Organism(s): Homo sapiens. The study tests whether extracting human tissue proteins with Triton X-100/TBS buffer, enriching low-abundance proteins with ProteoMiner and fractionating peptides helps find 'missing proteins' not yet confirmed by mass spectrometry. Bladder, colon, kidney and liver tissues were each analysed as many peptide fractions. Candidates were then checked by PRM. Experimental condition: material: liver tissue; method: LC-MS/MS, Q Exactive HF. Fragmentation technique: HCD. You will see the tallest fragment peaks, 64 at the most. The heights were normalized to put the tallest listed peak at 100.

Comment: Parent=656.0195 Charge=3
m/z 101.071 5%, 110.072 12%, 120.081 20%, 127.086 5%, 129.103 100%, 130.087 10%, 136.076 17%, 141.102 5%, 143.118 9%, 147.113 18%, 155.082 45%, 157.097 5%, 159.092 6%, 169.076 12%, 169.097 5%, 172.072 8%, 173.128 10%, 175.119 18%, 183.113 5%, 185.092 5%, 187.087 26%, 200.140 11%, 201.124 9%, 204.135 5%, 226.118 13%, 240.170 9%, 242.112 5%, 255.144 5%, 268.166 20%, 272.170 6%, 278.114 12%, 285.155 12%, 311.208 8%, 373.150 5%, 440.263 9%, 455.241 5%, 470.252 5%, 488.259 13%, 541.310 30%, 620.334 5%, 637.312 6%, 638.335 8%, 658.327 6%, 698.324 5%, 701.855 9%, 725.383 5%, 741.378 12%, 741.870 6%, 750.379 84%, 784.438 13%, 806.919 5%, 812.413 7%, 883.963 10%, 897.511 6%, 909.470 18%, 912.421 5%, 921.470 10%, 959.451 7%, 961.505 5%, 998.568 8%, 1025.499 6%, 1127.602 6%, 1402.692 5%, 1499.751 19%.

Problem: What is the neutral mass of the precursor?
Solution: 1965.037 Da, from (m/z − 1.00728) × 3.

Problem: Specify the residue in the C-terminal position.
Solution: Arginine, R.

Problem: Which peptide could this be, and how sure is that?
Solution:
1) KAPGIPSGMETLKDTPAPR (prob. 0.99)

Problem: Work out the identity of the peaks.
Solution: 750.379 (y14++); 541.310 (y5); 268.166 (internal PGI); 1499.751 (y14); 175.119 (y1); 226.118 (internal APG); 784.438 (y7); 741.378 (y14-H2O++); 200.140 (b2); 883.963 (y17++); 701.855 (y13++); 440.263 (y4); 998.568 (y9); 638.335 (y6-H2O); 812.413 (b16++); 272.170 (y2); 741.870 (y14-NH3++); 897.511 (y8); 1127.602 (y10); 658.327 (y12++); 242.112 (internal PSG); 1402.692 (y13); 183.113 (b2-NH3); 255.144 (y2-NH3); 169.097 (b4-NH3++); 806.919 (y15++)

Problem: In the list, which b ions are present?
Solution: b2 and b16.

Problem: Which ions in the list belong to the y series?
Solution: y1, y2, y4, y5, y7, y8, y9, y10, y12, y13, y14, y15 and y17.

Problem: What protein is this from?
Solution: Sulfotransferase 1A1 (SULT1A1, P50225), residues 85 to 103.